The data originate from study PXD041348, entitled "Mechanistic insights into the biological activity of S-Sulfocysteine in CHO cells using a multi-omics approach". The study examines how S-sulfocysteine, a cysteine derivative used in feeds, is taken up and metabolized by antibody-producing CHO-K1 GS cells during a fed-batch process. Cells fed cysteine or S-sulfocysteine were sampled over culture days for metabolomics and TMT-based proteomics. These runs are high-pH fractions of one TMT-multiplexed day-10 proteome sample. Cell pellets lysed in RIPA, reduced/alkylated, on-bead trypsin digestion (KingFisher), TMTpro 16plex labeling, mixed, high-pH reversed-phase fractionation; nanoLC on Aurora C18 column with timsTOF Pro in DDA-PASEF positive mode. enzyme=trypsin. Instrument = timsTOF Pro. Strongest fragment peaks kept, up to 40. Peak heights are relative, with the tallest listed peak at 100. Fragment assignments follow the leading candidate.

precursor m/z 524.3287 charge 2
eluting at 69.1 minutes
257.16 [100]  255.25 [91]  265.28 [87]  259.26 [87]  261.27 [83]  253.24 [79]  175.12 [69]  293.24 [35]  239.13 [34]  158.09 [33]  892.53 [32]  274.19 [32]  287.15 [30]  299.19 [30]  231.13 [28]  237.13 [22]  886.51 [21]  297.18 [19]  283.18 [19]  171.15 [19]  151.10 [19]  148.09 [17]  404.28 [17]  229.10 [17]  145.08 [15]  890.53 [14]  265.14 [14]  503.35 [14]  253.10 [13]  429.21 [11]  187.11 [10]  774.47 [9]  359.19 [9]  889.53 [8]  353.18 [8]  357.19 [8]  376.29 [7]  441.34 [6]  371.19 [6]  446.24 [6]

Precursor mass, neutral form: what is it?
Using (m/z − 1.00728) × 2, the mass is 1046.643 Da.

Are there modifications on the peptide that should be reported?
Modified: yes (a TMTpro tag on the N-terminus).

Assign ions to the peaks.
{"158.09": "y1-NH3", "175.12": "y1", "257.16": "y2-NH3", "274.19": "y2", "371.19": "internal VVGD", "376.29": "a1", "404.28": "b1", "429.21": "y4-NH3", "446.24": "y4", "503.35": "b2", "774.47": "b5"}

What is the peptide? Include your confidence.
[TMTpro]-VVVGDVR
Confidence: almost certain, 99%

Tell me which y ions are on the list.
y1, y2 and y4.

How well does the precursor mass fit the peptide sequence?
Using the theoretical m/z of 524.3277, one obtains an error of +1.9 ppm.

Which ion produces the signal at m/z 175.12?
m/z: 175.12 | Ion: y1 | Description: the last residue (R), charge 1+